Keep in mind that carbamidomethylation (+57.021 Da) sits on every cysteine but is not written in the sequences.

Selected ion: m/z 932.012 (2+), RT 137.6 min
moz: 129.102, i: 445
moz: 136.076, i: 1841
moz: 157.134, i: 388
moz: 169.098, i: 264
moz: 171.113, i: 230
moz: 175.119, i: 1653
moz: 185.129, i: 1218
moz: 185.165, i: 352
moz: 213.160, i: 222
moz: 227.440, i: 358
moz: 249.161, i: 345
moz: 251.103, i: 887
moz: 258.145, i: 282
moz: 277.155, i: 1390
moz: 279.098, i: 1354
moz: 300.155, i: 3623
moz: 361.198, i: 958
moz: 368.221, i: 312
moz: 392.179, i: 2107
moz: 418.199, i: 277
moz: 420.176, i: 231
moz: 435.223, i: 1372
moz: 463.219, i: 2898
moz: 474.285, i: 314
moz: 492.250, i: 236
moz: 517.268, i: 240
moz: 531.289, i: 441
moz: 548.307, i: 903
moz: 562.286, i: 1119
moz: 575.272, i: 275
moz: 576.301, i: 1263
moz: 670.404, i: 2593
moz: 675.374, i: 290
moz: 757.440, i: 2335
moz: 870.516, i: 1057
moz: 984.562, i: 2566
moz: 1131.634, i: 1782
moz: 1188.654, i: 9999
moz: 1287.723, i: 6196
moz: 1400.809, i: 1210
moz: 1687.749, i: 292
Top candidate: ALDYLVGFNLSPVLWR
Estimated probability: 0.99
Could also be: n/a
PTMs: none; Chemical formula: C90H135N21O22; Calculated mass: 1862.0091 Da; Bond coverage: 13 of 15; Protein: DNA topoisomerase 1 (topA, A1AZS7); Residues: 142-157; Species: Paracoccus denitrificans; Precursor neutral mass: 1862.009 Da
Peak assignments: 175.119 = y1; 361.198 = y2; 474.285 = y3; 670.404 = y5; 757.440 = y6; 870.516 = y7; 984.562 = y8; 1131.634 = y9; 1188.654 = y10; 1287.723 = y11; 1400.809 = y12; 185.129 = b2; 300.155 = b3; 463.219 = b4; 576.301 = b5; 675.374 = b6; 157.134 = a2; 435.223 = a4; 548.307 = a5; 185.165 = int LV-CO; 213.160 = int LV; 249.161 = int YL-CO; 251.103 = int DY-CO; 277.155 = int YL; 279.098 = int DY; 392.179 = int LDY; 136.076 = imm. Y

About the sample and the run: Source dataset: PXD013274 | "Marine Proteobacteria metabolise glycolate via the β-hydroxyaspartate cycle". Sample organism: Paracoccus denitrificans PD1222. Mid-exponential cells in minimal medium with succinate or glycolate; SDS lysis with heat and sonication, TCEP reduction, iodoacetamide alkylation, SP3 cleanup, trypsin digestion, C18 desalting; LC-MS/MS on Q Exactive. Sample conditions: strain: PD1222; material: cells; time: mid-exponential phase; extract: SDS lysate, tryptic peptides (SP3). The digestion used trypsin. The instrument used was Q Exactive.